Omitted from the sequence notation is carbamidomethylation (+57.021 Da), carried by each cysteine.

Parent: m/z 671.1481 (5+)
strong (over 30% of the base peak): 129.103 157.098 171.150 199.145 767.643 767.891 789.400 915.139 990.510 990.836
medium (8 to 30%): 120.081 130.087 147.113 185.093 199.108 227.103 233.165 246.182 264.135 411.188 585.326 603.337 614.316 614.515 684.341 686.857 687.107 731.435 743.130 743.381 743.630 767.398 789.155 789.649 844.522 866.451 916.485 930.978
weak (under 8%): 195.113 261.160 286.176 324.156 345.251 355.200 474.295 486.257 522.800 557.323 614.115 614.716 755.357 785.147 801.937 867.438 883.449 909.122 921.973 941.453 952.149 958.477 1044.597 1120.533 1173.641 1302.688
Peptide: VVSPPEPEKEEAAKEEATKEEEAIKEEVVK
Probability correct: 0.99
Mods: none; Chemical formula: C145H239N35O55; Intensity explained: 49%; Backbone bonds with an ion: 17 of 29; Protein: Cell cycle and apoptosis regulator protein 2 (CCAR2, Q8N163); Observed mass: 3350.704 Da
Fragment ions: {"y1-H2O": 129.103, "y1-NH3": 130.087, "y1": 147.113, "a2": 171.150, "b2": 199.145, "y2": 246.182, "b3": 286.176, "int PPE": 324.156, "y3": 345.251, "int PEK": 355.200, "int SPPE": 411.188, "y4": 474.295, "int KEEV": 486.257, "y9^2": 522.800, "y5-H2O": 585.326, "y5": 603.337, "y27^5": 614.115, "y27^5+i": 614.316, "y27^5+2i": 614.515, "y27^5+3i": 614.716, "y6": 731.435, "y14^2": 801.937, "y7": 844.522, "y15^2": 866.451, "y24^3": 915.139, "y16-H2O^2": 921.973, "y16^2": 930.978, "y26^3": 990.510, "y26^3+i": 990.836, "y9": 1044.597, "y10": 1173.641, "y11": 1302.688}

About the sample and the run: The sample was sourced from Homo sapiens. Cleaved with trypsin. Tandem mass spectra were obtained by HCD.